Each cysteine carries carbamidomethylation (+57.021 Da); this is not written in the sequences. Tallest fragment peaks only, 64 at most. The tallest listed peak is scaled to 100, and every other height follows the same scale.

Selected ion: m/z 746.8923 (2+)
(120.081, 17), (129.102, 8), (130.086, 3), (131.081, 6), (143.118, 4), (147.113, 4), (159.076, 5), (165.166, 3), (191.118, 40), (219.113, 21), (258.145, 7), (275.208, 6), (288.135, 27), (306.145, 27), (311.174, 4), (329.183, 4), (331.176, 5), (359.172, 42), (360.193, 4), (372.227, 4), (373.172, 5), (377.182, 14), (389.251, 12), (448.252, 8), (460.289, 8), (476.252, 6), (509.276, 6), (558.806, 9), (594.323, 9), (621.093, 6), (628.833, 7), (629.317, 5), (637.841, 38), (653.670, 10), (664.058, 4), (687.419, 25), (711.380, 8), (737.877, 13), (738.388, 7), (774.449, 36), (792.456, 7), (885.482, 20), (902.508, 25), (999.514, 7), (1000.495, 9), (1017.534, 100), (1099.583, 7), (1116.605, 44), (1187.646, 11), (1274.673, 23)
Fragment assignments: 147.113 y1+, 275.208 y2+, 389.251 y3+, 460.289 y4+, 687.419 y7+, 774.449 y8+, 902.508 y9+, 1017.534 y10+, 509.276 y10++, 1116.605 y11+, 558.806 y11++, 1187.646 y12+, 594.323 y12++, 1274.673 y13+, 637.841 y13++, 711.380 y14++, 219.113 b2+, 306.145 b3+, 377.182 b4+, 476.252 b5+, 129.102 y1-H2O+, 130.086 y1-NH3+, 372.227 y3-NH3+, 885.482 y9-NH3+, 1099.583 y11-NH3+, 628.833 y13-H2O++, 288.135 b3-H2O+, 359.172 b4-H2O+, 191.118 a2+, 131.081 internal-SA-CO, 159.076 internal-SA, 258.145 internal-SAV, 373.172 internal-SAVD, 120.081 immonium F
Best match: AFSAVDQSGGLANKK, confident
Mods: none
Formula: C64H105N19O22
Precursor mass error: +1.3 ppm
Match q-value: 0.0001
From protein: Rhodanese domain-containing protein (KIW84_052980, A0A9D4WRC5)
Location: 195-209
Protein's organism: Pisum sativum
Neutral mass: 1491.770 Da

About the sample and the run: Material from Lathyrus oleraceus was analysed. Sample conditions: material: chloroplast membrane fraction; extract: sucrose gradient membrane fraction, in-gel tryptic digest. Digestion: trypsin. Instrument | Orbitrap Eclipse.